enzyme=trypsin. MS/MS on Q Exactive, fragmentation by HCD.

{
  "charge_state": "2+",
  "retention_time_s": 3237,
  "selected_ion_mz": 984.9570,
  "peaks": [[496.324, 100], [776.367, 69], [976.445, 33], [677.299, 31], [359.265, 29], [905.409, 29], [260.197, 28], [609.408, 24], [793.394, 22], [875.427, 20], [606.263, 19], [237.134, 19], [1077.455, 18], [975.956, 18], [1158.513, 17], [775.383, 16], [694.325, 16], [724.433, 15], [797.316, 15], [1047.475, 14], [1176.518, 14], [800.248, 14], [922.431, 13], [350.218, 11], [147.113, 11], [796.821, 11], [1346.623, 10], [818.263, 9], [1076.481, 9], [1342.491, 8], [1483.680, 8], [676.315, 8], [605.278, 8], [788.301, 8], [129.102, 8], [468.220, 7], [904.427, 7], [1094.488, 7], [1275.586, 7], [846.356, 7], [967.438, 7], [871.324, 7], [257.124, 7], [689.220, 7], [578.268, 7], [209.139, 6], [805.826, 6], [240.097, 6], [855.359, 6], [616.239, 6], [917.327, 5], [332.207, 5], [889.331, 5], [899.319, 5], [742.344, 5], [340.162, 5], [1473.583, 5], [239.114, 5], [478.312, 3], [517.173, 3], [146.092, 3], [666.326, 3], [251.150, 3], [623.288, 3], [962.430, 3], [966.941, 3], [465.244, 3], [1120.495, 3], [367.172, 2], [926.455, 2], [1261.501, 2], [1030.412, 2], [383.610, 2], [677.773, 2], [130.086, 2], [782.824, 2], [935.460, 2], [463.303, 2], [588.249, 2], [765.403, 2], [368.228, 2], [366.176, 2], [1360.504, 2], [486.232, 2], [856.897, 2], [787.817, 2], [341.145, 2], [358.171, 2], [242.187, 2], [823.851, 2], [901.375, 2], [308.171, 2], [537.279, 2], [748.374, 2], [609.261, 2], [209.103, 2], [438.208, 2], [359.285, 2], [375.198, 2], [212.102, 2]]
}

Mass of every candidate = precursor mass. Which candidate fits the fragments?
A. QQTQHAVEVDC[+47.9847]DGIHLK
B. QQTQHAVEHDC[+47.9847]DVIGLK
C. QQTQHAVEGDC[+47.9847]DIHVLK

QQTQHAVEGDC[+47.9847]DIHVLK, candidate C. Matches among the b and y ions: 17 for A, 17 for B and 26 for C.

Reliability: 0.90
Fragment annotation:
147.11	y_1
260.20	y_2
359.27	y_3
496.32	y_4
609.41	y_5
724.43	y_6
875.43	y_7
1047.48	y_9
1176.52	y_10
1275.59	y_11
1346.62	y_12
1483.68	y_13
742.34	y_13²⁺
856.90	y_15²⁺
257.12	b_2
358.17	b_3
486.23	b_4
623.29	b_5
694.33	b_6
793.39	b_7
922.43	b_8
1094.49	b_10
1360.50	b_12
1473.58	b_13
805.83	b_14²⁺
855.36	b_15²⁺
129.10	y_1-H2O
130.09	y_1-NH3
242.19	y_2-H2O
478.31	y_4-H2O
1158.51	y_10-H2O
239.11	b_2-H2O
240.10	b_2-NH3
340.16	b_3-H2O
341.15	b_3-NH3
468.22	b_4-H2O
605.28	b_5-H2O
606.26	b_5-NH3
676.32	b_6-H2O
677.30	b_6-NH3
775.38	b_7-H2O
776.37	b_7-NH3
904.43	b_8-H2O
905.41	b_8-NH3
962.43	b_9-NH3
1076.48	b_10-H2O
1077.46	b_10-NH3
1342.49	b_12-H2O
796.82	b_14-H2O²⁺
797.32	b_14-NH3²⁺
846.36	b_15-H2O²⁺
666.33	a_6
765.40	a_7
975.96	p-H2O²⁺
976.45	p-NH3²⁺
209.10	internal-HA
209.14	internal-HV-CO
237.13	internal-HV
251.15	internal-IH
308.17	internal-HAV
350.22	internal-IHV
366.18	internal-DIH
367.17	internal-TQH
438.21	internal-TQHA
463.30	internal-IHVL
465.24	internal-DIHV
517.17	internal-C[+47.9847]DIH